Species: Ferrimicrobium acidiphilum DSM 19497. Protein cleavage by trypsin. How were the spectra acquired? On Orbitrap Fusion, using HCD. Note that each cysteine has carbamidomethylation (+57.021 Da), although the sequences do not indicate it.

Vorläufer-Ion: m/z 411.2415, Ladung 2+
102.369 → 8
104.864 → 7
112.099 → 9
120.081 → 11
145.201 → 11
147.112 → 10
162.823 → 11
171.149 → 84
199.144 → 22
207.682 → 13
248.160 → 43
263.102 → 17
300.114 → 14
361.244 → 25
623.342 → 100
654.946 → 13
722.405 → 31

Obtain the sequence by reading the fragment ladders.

The precursor, m/z 411.2415 with charge state 2+, has neutral mass 820.468 Da.

y series from the C-terminal end, starting value H2O + H+ (19.018):
y1 147.112: +128.094 = K
y2 248.160: +101.048 = T
y3 361.244: +113.084 = L/I
y5 623.342: +262.098 = a gap that fits D + F, or M + M (order open)
y6 722.405: +99.063 = V
How far from the last y ion to MH+? 99.07 = V

What the steps support is VV[262.098]LTK; they leave the rest open. Any L could be I.

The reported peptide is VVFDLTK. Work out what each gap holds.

FD weighs 262.095, for the gap of 262.098.
Total: 820.469 Da calculated, 820.468 Da from the precursor.

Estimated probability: 0.99
What each peak is: 147.11 [y1], 248.16 [y2], 361.24 [y3], 623.34 [y5], 722.41 [y6], 199.14 [b2], 171.15 [a2], 263.10 [int(FD)], 120.08 [F immonium]